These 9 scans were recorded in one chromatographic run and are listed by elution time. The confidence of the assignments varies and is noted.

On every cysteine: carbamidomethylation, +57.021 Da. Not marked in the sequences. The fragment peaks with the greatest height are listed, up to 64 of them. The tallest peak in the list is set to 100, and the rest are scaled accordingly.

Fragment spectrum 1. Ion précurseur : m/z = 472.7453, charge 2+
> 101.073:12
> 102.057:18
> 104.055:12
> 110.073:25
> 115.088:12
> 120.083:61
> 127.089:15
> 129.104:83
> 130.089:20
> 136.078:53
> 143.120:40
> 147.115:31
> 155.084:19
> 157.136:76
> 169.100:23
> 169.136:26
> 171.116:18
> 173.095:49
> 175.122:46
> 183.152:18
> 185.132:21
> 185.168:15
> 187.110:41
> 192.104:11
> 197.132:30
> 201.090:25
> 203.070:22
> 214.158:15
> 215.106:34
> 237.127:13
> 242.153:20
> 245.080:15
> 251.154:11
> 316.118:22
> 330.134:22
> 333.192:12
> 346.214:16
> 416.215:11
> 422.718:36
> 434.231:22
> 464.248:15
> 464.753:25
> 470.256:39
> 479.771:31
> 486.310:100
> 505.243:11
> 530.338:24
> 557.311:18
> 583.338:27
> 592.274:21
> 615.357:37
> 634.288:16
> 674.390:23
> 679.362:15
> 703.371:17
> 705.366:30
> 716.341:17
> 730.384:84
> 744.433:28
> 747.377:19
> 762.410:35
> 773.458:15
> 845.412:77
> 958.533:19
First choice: VDDEPITR
ID confidence: 0.99
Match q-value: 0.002
Marked peaks:
> 101.073:12 "unassigned"
> 102.057:18 "immonium E"
> 104.055:12 "unassigned"
> 110.073:25 "unassigned"
> 115.088:12 "unassigned"
> 120.083:61 "unassigned"
> 127.089:15 "unassigned"
> 129.104:83 "unassigned"
> 130.089:20 "unassigned"
> 136.078:53 "unassigned"
> 143.120:40 "unassigned"
> 147.115:31 "unassigned"
> 155.084:19 "unassigned"
> 157.136:76 "unassigned"
> 169.100:23 "unassigned"
> 169.136:26 "unassigned"
> 171.116:18 "unassigned"
> 173.095:49 "unassigned"
> 175.122:46 "y1"
> 183.152:18 "unassigned"
> 185.132:21 "unassigned"
> 185.168:15 "unassigned"
> 187.110:41 "a2"
> 192.104:11 "unassigned"
> 197.132:30 "unassigned"
> 201.090:25 "unassigned"
> 203.070:22 "unassigned"
> 214.158:15 "unassigned"
> 215.106:34 "b2"
> 237.127:13 "unassigned"
> 242.153:20 "unassigned"
> 245.080:15 "unassigned"
> 251.154:11 "unassigned"
> 316.118:22 "unassigned"
> 330.134:22 "b3"
> 333.192:12 "unassigned"
> 346.214:16 "unassigned"
> 416.215:11 "unassigned"
> 422.718:36 "unassigned"
> 434.231:22 "unassigned"
> 464.248:15 "unassigned"
> 464.753:25 "unassigned"
> 470.256:39 "unassigned"
> 479.771:31 "unassigned"
> 486.310:100 "y4"
> 505.243:11 "unassigned"
> 530.338:24 "unassigned"
> 557.311:18 "unassigned"
> 583.338:27 "unassigned"
> 592.274:21 "unassigned"
> 615.357:37 "y5"
> 634.288:16 "unassigned"
> 674.390:23 "unassigned"
> 679.362:15 "unassigned"
> 703.371:17 "unassigned"
> 705.366:30 "unassigned"
> 716.341:17 "unassigned"
> 730.384:84 "y6"
> 744.433:28 "unassigned"
> 747.377:19 "unassigned"
> 762.410:35 "unassigned"
> 773.458:15 "unassigned"
> 845.412:77 "y7"
> 958.533:19 "unassigned"

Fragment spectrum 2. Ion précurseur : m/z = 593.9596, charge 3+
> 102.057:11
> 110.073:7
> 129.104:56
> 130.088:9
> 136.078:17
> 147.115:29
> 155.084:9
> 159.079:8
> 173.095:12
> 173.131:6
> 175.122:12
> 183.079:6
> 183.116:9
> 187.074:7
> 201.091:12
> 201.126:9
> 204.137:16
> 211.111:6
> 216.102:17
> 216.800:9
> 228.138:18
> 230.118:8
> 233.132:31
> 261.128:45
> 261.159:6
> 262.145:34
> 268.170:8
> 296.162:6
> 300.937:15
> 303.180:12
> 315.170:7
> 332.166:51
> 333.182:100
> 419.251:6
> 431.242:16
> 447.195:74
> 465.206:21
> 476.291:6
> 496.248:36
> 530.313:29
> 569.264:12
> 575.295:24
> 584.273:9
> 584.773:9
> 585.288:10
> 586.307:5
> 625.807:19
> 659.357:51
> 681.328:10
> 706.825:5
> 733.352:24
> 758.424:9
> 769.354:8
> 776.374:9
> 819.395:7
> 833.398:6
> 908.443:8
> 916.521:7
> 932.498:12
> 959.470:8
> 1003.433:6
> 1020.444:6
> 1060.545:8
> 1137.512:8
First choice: EAISQLNDSSEESKNK at M+1
ID confidence: 0.99
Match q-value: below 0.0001
From protein: Flotillin-like protein FloA (yqfA, A0A1D2LVS8)
Position in protein: 318-333
Taxon: Brochothrix thermosphacta
Marked peaks:
> 102.057:11 "a1"
> 110.073:7 "unassigned"
> 129.104:56 "y1-H2O"
> 130.088:9 "y1-NH3"
> 136.078:17 "unassigned"
> 147.115:29 "y1"
> 155.084:9 "unassigned"
> 159.079:8 "unassigned"
> 173.095:12 "a2"
> 173.131:6 "unassigned"
> 175.122:12 "unassigned"
> 183.079:6 "b2-H2O"
> 183.116:9 "unassigned"
> 187.074:7 "unassigned"
> 201.091:12 "b2"
> 201.126:9 "unassigned"
> 204.137:16 "unassigned"
> 211.111:6 "unassigned"
> 216.102:17 "unassigned"
> 216.800:9 "unassigned"
> 228.138:18 "unassigned"
> 230.118:8 "unassigned"
> 233.132:31 "unassigned"
> 261.128:45 "unassigned"
> 261.159:6 "y2"
> 262.145:34 "unassigned"
> 268.170:8 "unassigned"
> 296.162:6 "b3-H2O"
> 300.937:15 "unassigned"
> 303.180:12 "unassigned"
> 315.170:7 "unassigned"
> 332.166:51 "unassigned"
> 333.182:100 "unassigned"
> 419.251:6 "unassigned"
> 431.242:16 "unassigned"
> 447.195:74 "unassigned"
> 465.206:21 "unassigned"
> 476.291:6 "y4"
> 496.248:36 "unassigned"
> 530.313:29 "unassigned"
> 569.264:12 "y10²⁺"
> 575.295:24 "unassigned"
> 584.273:9 "unassigned"
> 584.773:9 "unassigned"
> 585.288:10 "unassigned"
> 586.307:5 "unassigned"
> 625.807:19 "y11²⁺"
> 659.357:51 "unassigned"
> 681.328:10 "y12-NH3²⁺"
> 706.825:5 "unassigned"
> 733.352:24 "y13²⁺"
> 758.424:9 "unassigned"
> 769.354:8 "unassigned"
> 776.374:9 "unassigned"
> 819.395:7 "unassigned"
> 833.398:6 "unassigned"
> 908.443:8 "y8"
> 916.521:7 "unassigned"
> 932.498:12 "unassigned"
> 959.470:8 "unassigned"
> 1003.433:6 "unassigned"
> 1020.444:6 "unassigned"
> 1060.545:8 "unassigned"
> 1137.512:8 "y10"

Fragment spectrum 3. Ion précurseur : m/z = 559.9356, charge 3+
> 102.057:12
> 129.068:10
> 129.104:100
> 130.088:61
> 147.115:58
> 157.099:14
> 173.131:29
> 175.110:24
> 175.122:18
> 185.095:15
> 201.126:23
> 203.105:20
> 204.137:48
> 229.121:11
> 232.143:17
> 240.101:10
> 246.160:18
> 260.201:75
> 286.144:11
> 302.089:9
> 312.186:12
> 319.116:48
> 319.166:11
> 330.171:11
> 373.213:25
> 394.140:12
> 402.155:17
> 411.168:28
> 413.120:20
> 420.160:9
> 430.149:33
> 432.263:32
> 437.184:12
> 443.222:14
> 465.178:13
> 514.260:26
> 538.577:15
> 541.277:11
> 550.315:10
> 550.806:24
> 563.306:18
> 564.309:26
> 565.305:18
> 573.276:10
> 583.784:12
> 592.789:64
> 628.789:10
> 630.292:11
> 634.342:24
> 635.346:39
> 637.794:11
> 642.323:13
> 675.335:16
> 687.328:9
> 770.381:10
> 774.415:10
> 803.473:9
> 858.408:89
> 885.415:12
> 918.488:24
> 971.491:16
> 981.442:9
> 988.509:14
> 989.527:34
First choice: TTTVEIM(ox)DQQAMHR at M+1
ID confidence: 0.90
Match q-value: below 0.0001
From protein: Bifunctional protein PyrR (pyrR, A0A1D2KVV7)
Position in protein: 2-15
Taxon: Brochothrix thermosphacta
Marked peaks:
> 102.057:12 "immonium E"
> 129.068:10 "unassigned"
> 129.104:100 "unassigned"
> 130.088:61 "unassigned"
> 147.115:58 "unassigned"
> 157.099:14 "unassigned"
> 173.131:29 "unassigned"
> 175.110:24 "a2"
> 175.122:18 "y1"
> 185.095:15 "b2-H2O"
> 201.126:23 "unassigned"
> 203.105:20 "b2"
> 204.137:48 "unassigned"
> 229.121:11 "unassigned"
> 232.143:17 "unassigned"
> 240.101:10 "unassigned"
> 246.160:18 "unassigned"
> 260.201:75 "unassigned"
> 286.144:11 "b3-H2O"
> 302.089:9 "unassigned"
> 312.186:12 "y2"
> 319.116:48 "unassigned"
> 319.166:11 "unassigned"
> 330.171:11 "unassigned"
> 373.213:25 "unassigned"
> 394.140:12 "unassigned"
> 402.155:17 "unassigned"
> 411.168:28 "unassigned"
> 413.120:20 "unassigned"
> 420.160:9 "unassigned"
> 430.149:33 "unassigned"
> 432.263:32 "unassigned"
> 437.184:12 "unassigned"
> 443.222:14 "y3"
> 465.178:13 "unassigned"
> 514.260:26 "y4"
> 538.577:15 "unassigned"
> 541.277:11 "unassigned"
> 550.315:10 "unassigned"
> 550.806:24 "unassigned"
> 563.306:18 "unassigned"
> 564.309:26 "unassigned"
> 565.305:18 "unassigned"
> 573.276:10 "y9²⁺"
> 583.784:12 "unassigned"
> 592.789:64 "unassigned"
> 628.789:10 "y10-H2O²⁺"
> 630.292:11 "unassigned"
> 634.342:24 "unassigned"
> 635.346:39 "unassigned"
> 637.794:11 "y10²⁺"
> 642.323:13 "y5"
> 675.335:16 "unassigned"
> 687.328:9 "y11²⁺"
> 770.381:10 "y6"
> 774.415:10 "unassigned"
> 803.473:9 "unassigned"
> 858.408:89 "unassigned"
> 885.415:12 "y7"
> 918.488:24 "unassigned"
> 971.491:16 "unassigned"
> 981.442:9 "unassigned"
> 988.509:14 "unassigned"
> 989.527:34 "unassigned"

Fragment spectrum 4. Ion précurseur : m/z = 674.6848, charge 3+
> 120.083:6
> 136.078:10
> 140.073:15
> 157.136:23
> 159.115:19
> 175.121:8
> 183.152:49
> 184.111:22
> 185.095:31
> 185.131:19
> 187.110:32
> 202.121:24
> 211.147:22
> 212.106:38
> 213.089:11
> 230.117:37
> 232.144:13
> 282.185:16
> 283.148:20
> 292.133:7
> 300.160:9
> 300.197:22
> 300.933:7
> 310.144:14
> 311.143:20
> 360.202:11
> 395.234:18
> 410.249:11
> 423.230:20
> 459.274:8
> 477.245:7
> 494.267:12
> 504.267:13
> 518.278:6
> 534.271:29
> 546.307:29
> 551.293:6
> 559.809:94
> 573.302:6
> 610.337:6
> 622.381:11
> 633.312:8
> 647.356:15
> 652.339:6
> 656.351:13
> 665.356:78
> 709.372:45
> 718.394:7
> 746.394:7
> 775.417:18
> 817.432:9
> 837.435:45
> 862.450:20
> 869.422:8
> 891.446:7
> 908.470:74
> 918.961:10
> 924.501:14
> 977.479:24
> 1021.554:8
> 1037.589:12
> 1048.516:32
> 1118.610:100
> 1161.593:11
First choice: AIVNENANKDSTVFNTQR at M+1
ID confidence: 0.60
Marked peaks:
> 120.083:6 "immonium F"
> 136.078:10 "unassigned"
> 140.073:15 "unassigned"
> 157.136:23 "a2"
> 159.115:19 "unassigned"
> 175.121:8 "y1"
> 183.152:49 "unassigned"
> 184.111:22 "unassigned"
> 185.095:31 "unassigned"
> 185.131:19 "b2"
> 187.110:32 "unassigned"
> 202.121:24 "unassigned"
> 211.147:22 "unassigned"
> 212.106:38 "unassigned"
> 213.089:11 "unassigned"
> 230.117:37 "unassigned"
> 232.144:13 "unassigned"
> 282.185:16 "unassigned"
> 283.148:20 "unassigned"
> 292.133:7 "unassigned"
> 300.160:9 "unassigned"
> 300.197:22 "unassigned"
> 300.933:7 "unassigned"
> 310.144:14 "unassigned"
> 311.143:20 "unassigned"
> 360.202:11 "unassigned"
> 395.234:18 "unassigned"
> 410.249:11 "unassigned"
> 423.230:20 "unassigned"
> 459.274:8 "unassigned"
> 477.245:7 "unassigned"
> 494.267:12 "unassigned"
> 504.267:13 "unassigned"
> 518.278:6 "y4"
> 534.271:29 "y9²⁺"
> 546.307:29 "unassigned"
> 551.293:6 "unassigned"
> 559.809:94 "unassigned"
> 573.302:6 "unassigned"
> 610.337:6 "unassigned"
> 622.381:11 "unassigned"
> 633.312:8 "unassigned"
> 647.356:15 "unassigned"
> 652.339:6 "unassigned"
> 656.351:13 "unassigned"
> 665.356:78 "unassigned"
> 709.372:45 "unassigned"
> 718.394:7 "unassigned"
> 746.394:7 "unassigned"
> 775.417:18 "unassigned"
> 817.432:9 "unassigned"
> 837.435:45 "unassigned"
> 862.450:20 "unassigned"
> 869.422:8 "y15²⁺"
> 891.446:7 "unassigned"
> 908.470:74 "unassigned"
> 918.961:10 "y16²⁺"
> 924.501:14 "unassigned"
> 977.479:24 "unassigned"
> 1021.554:8 "unassigned"
> 1037.589:12 "unassigned"
> 1048.516:32 "unassigned"
> 1118.610:100 "unassigned"
> 1161.593:11 "unassigned"

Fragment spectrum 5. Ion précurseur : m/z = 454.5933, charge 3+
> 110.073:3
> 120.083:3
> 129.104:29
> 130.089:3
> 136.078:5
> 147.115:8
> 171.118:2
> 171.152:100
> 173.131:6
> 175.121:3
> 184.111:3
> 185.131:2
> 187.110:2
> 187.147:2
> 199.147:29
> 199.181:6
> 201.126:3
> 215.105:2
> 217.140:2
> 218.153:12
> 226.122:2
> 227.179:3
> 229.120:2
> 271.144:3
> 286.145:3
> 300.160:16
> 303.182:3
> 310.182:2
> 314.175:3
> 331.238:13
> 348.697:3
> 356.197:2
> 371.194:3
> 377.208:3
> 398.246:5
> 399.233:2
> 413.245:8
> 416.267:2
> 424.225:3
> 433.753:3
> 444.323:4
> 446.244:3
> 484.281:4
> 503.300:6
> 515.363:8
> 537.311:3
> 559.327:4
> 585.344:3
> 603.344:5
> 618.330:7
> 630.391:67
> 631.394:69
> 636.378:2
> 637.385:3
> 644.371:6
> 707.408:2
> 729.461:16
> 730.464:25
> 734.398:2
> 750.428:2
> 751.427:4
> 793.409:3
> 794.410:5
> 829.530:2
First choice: unidentified

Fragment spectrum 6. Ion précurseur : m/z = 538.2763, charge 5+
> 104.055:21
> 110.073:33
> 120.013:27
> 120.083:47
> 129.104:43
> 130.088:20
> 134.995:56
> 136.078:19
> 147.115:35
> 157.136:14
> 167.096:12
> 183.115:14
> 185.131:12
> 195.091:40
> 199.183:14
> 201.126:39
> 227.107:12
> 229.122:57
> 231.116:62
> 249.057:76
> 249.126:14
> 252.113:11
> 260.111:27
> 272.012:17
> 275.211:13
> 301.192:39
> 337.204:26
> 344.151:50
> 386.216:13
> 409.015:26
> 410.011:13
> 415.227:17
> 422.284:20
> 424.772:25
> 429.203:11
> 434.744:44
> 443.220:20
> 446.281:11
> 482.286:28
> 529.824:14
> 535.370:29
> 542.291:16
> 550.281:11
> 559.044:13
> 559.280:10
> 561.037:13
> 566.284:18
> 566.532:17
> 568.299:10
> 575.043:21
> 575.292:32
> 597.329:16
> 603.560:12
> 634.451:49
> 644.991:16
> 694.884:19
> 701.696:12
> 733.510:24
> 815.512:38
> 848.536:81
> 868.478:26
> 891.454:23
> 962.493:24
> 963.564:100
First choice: EFIGHGIGPTM(ox)HEAPEVPHYGLPGK at M+1
ID confidence: 0.75
Alternatives: EFIGHGIGPTMH(ox)EAPEVPHYGLPGK at M+1 (0.05)
The site of the modification is ambiguous.
From protein: Methionine aminopeptidase (mapA, A0A2X0QEF2)
Position in protein: 167-191
Taxon: Brochothrix thermosphacta
Marked peaks, assuming the first:
> 104.055:21 "immonium M"
> 110.073:33 "immonium H"
> 120.013:27 "unassigned"
> 120.083:47 "immonium F"
> 129.104:43 "y1-H2O"
> 130.088:20 "y1-NH3"
> 134.995:56 "unassigned"
> 136.078:19 "immonium Y"
> 147.115:35 "y1"
> 157.136:14 "unassigned"
> 167.096:12 "unassigned"
> 183.115:14 "unassigned"
> 185.131:12 "unassigned"
> 195.091:40 "unassigned"
> 199.183:14 "unassigned"
> 201.126:39 "unassigned"
> 227.107:12 "unassigned"
> 229.122:57 "unassigned"
> 231.116:62 "unassigned"
> 249.057:76 "unassigned"
> 249.126:14 "a2"
> 252.113:11 "int(GHG)"
> 260.111:27 "unassigned"
> 272.012:17 "unassigned"
> 275.211:13 "unassigned"
> 301.192:39 "y3"
> 337.204:26 "unassigned"
> 344.151:50 "unassigned"
> 386.216:13 "y7²⁺"
> 409.015:26 "unassigned"
> 410.011:13 "unassigned"
> 415.227:17 "unassigned"
> 422.284:20 "unassigned"
> 424.772:25 "unassigned"
> 429.203:11 "unassigned"
> 434.744:44 "y8²⁺"
> 443.220:20 "unassigned"
> 446.281:11 "unassigned"
> 482.286:28 "unassigned"
> 529.824:14 "unassigned"
> 535.370:29 "unassigned"
> 542.291:16 "unassigned"
> 550.281:11 "unassigned"
> 559.044:13 "unassigned"
> 559.280:10 "unassigned"
> 561.037:13 "unassigned"
> 566.284:18 "b5-H2O"
> 566.532:17 "unassigned"
> 568.299:10 "int(PHYGL)"
> 575.043:21 "unassigned"
> 575.292:32 "unassigned"
> 597.329:16 "y11²⁺"
> 603.560:12 "unassigned"
> 634.451:49 "unassigned"
> 644.991:16 "y18³⁺"
> 694.884:19 "unassigned"
> 701.696:12 "y20³⁺"
> 733.510:24 "unassigned"
> 815.512:38 "unassigned"
> 848.536:81 "unassigned"
> 868.478:26 "y8"
> 891.454:23 "unassigned"
> 962.493:24 "unassigned"
> 963.564:100 "unassigned"

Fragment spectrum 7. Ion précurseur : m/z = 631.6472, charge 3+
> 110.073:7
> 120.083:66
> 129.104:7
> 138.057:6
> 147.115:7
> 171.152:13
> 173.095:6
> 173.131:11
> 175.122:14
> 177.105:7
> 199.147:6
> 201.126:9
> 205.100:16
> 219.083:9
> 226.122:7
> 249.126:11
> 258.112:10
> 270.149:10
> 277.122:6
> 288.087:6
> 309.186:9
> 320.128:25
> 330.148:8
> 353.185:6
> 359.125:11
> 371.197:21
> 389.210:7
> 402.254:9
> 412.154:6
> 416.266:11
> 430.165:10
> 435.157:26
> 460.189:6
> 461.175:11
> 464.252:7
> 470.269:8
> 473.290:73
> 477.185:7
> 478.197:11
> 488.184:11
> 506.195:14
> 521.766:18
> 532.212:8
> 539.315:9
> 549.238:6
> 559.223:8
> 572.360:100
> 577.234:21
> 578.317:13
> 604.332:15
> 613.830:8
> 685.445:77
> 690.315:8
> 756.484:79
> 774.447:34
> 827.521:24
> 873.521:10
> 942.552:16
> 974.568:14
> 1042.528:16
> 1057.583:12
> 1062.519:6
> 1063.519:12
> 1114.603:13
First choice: EFAM(ox)ATALN(deam)GMSLHGGLR
ID confidence: 0.90
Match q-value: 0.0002
From protein: Transketolase (tkt, A0A1D2K664)
Position in protein: 410-427
Taxon: Brochothrix thermosphacta
Marked peaks:
> 110.073:7 "immonium H"
> 120.083:66 "immonium F"
> 129.104:7 "unassigned"
> 138.057:6 "unassigned"
> 147.115:7 "unassigned"
> 171.152:13 "unassigned"
> 173.095:6 "unassigned"
> 173.131:11 "unassigned"
> 175.122:14 "y1"
> 177.105:7 "unassigned"
> 199.147:6 "unassigned"
> 201.126:9 "unassigned"
> 205.100:16 "unassigned"
> 219.083:9 "unassigned"
> 226.122:7 "unassigned"
> 249.126:11 "a2"
> 258.112:10 "unassigned"
> 270.149:10 "unassigned"
> 277.122:6 "b2"
> 288.087:6 "unassigned"
> 309.186:9 "unassigned"
> 320.128:25 "unassigned"
> 330.148:8 "b3-H2O"
> 353.185:6 "unassigned"
> 359.125:11 "unassigned"
> 371.197:21 "unassigned"
> 389.210:7 "unassigned"
> 402.254:9 "y4"
> 412.154:6 "unassigned"
> 416.266:11 "unassigned"
> 430.165:10 "unassigned"
> 435.157:26 "unassigned"
> 460.189:6 "unassigned"
> 461.175:11 "unassigned"
> 464.252:7 "y9²⁺"
> 470.269:8 "unassigned"
> 473.290:73 "unassigned"
> 477.185:7 "b4-H2O"
> 478.197:11 "unassigned"
> 488.184:11 "unassigned"
> 506.195:14 "unassigned"
> 521.766:18 "y10²⁺"
> 532.212:8 "unassigned"
> 539.315:9 "y5"
> 549.238:6 "unassigned"
> 559.223:8 "unassigned"
> 572.360:100 "unassigned"
> 577.234:21 "unassigned"
> 578.317:13 "y11²⁺"
> 604.332:15 "unassigned"
> 613.830:8 "y12²⁺"
> 685.445:77 "unassigned"
> 690.315:8 "unassigned"
> 756.484:79 "unassigned"
> 774.447:34 "unassigned"
> 827.521:24 "unassigned"
> 873.521:10 "unassigned"
> 942.552:16 "unassigned"
> 974.568:14 "unassigned"
> 1042.528:16 "y10"
> 1057.583:12 "unassigned"
> 1062.519:6 "unassigned"
> 1063.519:12 "unassigned"
> 1114.603:13 "unassigned"

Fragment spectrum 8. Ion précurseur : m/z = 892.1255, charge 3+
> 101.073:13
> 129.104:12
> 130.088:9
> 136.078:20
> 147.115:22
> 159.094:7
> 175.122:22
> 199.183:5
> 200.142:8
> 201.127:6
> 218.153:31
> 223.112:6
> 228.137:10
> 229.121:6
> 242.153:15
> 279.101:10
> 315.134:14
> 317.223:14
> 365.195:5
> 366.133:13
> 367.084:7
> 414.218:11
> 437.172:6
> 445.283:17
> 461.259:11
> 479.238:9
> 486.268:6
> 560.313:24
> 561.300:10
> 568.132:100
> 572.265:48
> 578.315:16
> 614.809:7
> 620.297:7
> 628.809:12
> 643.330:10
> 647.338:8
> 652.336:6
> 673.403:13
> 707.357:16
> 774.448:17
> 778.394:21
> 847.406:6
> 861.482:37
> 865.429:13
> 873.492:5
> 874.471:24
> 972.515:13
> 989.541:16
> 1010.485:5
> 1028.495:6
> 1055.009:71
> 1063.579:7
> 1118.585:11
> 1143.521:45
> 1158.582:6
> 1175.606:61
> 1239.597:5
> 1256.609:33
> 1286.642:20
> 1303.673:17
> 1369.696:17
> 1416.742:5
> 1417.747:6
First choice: INHNVEASYDLLQGEQSTLDQVAK at M+2
ID confidence: 0.99
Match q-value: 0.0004
From protein: DNA repair protein RecN (recN, A0A2X0RGG1)
Position in protein: 226-249
Taxon: Brochothrix thermosphacta
Marked peaks:
> 101.073:13 "immonium Q"
> 129.104:12 "y1-H2O"
> 130.088:9 "y1-NH3"
> 136.078:20 "immonium Y"
> 147.115:22 "y1"
> 159.094:7 "unassigned"
> 175.122:22 "unassigned"
> 199.183:5 "unassigned"
> 200.142:8 "a2"
> 201.127:6 "y2-NH3"
> 218.153:31 "y2"
> 223.112:6 "unassigned"
> 228.137:10 "b2"
> 229.121:6 "int(VE)"
> 242.153:15 "int(LQ)"
> 279.101:10 "int(YD)"
> 315.134:14 "int(QGE)"
> 317.223:14 "y3"
> 365.195:5 "b3"
> 366.133:13 "int(SYD)"
> 367.084:7 "unassigned"
> 414.218:11 "unassigned"
> 437.172:6 "int(ASYD)"
> 445.283:17 "y4"
> 461.259:11 "unassigned"
> 479.238:9 "b4"
> 486.268:6 "y9-H2O²⁺"
> 560.313:24 "y5"
> 561.300:10 "unassigned"
> 568.132:100 "unassigned"
> 572.265:48 "b10²⁺"
> 578.315:16 "b5"
> 614.809:7 "unassigned"
> 620.297:7 "b11-NH3²⁺"
> 628.809:12 "b11²⁺"
> 643.330:10 "y12-H2O²⁺"
> 647.338:8 "unassigned"
> 652.336:6 "y12²⁺"
> 673.403:13 "y6"
> 707.357:16 "b6"
> 774.448:17 "y7"
> 778.394:21 "b7"
> 847.406:6 "unassigned"
> 861.482:37 "y8"
> 865.429:13 "b8"
> 873.492:5 "unassigned"
> 874.471:24 "unassigned"
> 972.515:13 "y9-NH3"
> 989.541:16 "y9"
> 1010.485:5 "b9-H2O"
> 1028.495:6 "b9"
> 1055.009:71 "unassigned"
> 1063.579:7 "unassigned"
> 1118.585:11 "y10"
> 1143.521:45 "b10"
> 1158.582:6 "y11-NH3"
> 1175.606:61 "y11"
> 1239.597:5 "unassigned"
> 1256.609:33 "b11"
> 1286.642:20 "y12-NH3"
> 1303.673:17 "y12"
> 1369.696:17 "b12"
> 1416.742:5 "y13"
> 1417.747:6 "y13+i"

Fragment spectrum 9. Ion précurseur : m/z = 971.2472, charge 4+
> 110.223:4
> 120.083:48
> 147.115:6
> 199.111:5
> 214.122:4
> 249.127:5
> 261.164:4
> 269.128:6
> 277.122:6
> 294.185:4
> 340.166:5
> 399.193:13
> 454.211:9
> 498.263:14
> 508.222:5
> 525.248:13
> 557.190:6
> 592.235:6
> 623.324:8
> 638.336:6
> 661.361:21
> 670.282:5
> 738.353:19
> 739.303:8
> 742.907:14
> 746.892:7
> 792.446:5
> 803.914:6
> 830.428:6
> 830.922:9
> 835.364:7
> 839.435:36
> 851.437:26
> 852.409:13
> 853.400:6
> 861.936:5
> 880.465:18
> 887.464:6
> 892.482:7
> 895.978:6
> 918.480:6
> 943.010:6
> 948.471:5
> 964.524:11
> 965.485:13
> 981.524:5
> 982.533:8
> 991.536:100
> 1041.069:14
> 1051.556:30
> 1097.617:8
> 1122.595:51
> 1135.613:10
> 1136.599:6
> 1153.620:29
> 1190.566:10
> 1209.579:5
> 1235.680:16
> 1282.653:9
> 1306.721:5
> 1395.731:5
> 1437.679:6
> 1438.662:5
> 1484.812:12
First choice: FEEDAFLIEDNDTFLVPTAEVPVTNYHRDEILK at M+2
ID confidence: 0.85
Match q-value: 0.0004
From protein: Serine--tRNA ligase (serS, A0A1D2L135)
Position in protein: 214-246
Taxon: Brochothrix thermosphacta
Marked peaks:
> 110.223:4 "unassigned"
> 120.083:48 "immonium F"
> 147.115:6 "y1"
> 199.111:5 "unassigned"
> 214.122:4 "unassigned"
> 249.127:5 "a2"
> 261.164:4 "unassigned"
> 269.128:6 "unassigned"
> 277.122:6 "b2"
> 294.185:4 "unassigned"
> 340.166:5 "unassigned"
> 399.193:13 "int(PTAE)"
> 454.211:9 "unassigned"
> 498.263:14 "int(PTAEV)"
> 508.222:5 "unassigned"
> 525.248:13 "unassigned"
> 557.190:6 "unassigned"
> 592.235:6 "b5"
> 623.324:8 "unassigned"
> 638.336:6 "unassigned"
> 661.361:21 "y17³⁺"
> 670.282:5 "unassigned"
> 738.353:19 "unassigned"
> 739.303:8 "b6"
> 742.907:14 "y12²⁺"
> 746.892:7 "unassigned"
> 792.446:5 "y13²⁺"
> 803.914:6 "unassigned"
> 830.428:6 "unassigned"
> 830.922:9 "unassigned"
> 835.364:7 "unassigned"
> 839.435:36 "unassigned"
> 851.437:26 "unassigned"
> 852.409:13 "unassigned"
> 853.400:6 "unassigned"
> 861.936:5 "unassigned"
> 880.465:18 "unassigned"
> 887.464:6 "unassigned"
> 892.482:7 "y15²⁺"
> 895.978:6 "unassigned"
> 918.480:6 "unassigned"
> 943.010:6 "y16²⁺"
> 948.471:5 "unassigned"
> 964.524:11 "unassigned"
> 965.485:13 "b8"
> 981.524:5 "unassigned"
> 982.533:8 "y17-H2O²⁺"
> 991.536:100 "y17²⁺"
> 1041.069:14 "y18²⁺"
> 1051.556:30 "unassigned"
> 1097.617:8 "y19²⁺"
> 1122.595:51 "unassigned"
> 1135.613:10 "unassigned"
> 1136.599:6 "unassigned"
> 1153.620:29 "unassigned"
> 1190.566:10 "unassigned"
> 1209.579:5 "unassigned"
> 1235.680:16 "unassigned"
> 1282.653:9 "unassigned"
> 1306.721:5 "unassigned"
> 1395.731:5 "unassigned"
> 1437.679:6 "unassigned"
> 1438.662:5 "unassigned"
> 1484.812:12 "y12"

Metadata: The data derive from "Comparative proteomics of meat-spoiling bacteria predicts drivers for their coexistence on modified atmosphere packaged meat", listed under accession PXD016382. Sample conditions: material: bacterial cells; medium: meat simulation medium; time: exponential growth phase. The protease here was trypsin. For these measurements the instrument was Q Exactive HF-X and fragmentation was done by HCD.